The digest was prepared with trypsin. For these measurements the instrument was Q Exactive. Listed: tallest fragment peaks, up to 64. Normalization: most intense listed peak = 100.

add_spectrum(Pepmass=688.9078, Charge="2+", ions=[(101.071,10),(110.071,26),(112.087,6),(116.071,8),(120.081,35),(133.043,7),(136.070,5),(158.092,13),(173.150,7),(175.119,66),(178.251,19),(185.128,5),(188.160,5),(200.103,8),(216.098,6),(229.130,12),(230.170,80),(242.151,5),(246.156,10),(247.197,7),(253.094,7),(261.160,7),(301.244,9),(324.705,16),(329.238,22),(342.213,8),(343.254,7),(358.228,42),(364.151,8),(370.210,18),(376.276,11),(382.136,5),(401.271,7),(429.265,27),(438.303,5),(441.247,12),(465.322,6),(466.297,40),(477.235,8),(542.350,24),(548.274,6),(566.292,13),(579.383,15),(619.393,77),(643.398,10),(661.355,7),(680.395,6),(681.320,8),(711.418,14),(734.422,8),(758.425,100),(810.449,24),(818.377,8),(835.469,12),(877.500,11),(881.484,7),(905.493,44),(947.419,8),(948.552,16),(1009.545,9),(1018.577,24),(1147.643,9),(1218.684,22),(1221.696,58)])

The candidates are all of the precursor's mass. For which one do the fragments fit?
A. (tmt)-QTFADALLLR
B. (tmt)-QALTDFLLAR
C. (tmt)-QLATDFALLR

Select B ((tmt)-QALTDFLLAR).

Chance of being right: 0.99
Matched peaks:
- 101.071: imm. Q
- 112.087: imm. R-NH3
- 120.081: imm. F
- 158.092: y1-NH3
- 175.119: y1
- 185.128: AL internal
- 229.130: y2-NH3
- 230.170: whole tag
- 246.156: y2
- 261.160: FL internal
- 342.213: y3-NH3
- 358.228: b1
- 364.151: TDF internal
- 401.271: a2
- 429.265: b2
- 477.235: LTDF internal
- 542.350: b3
- 619.393: y5
- 643.398: b4
- 680.395: parent-NH3(2+)
- 734.422: y6
- 758.425: b5
- 835.469: y7
- 877.500: a6
- 905.493: b6
- 948.552: y8
- 1018.577: b7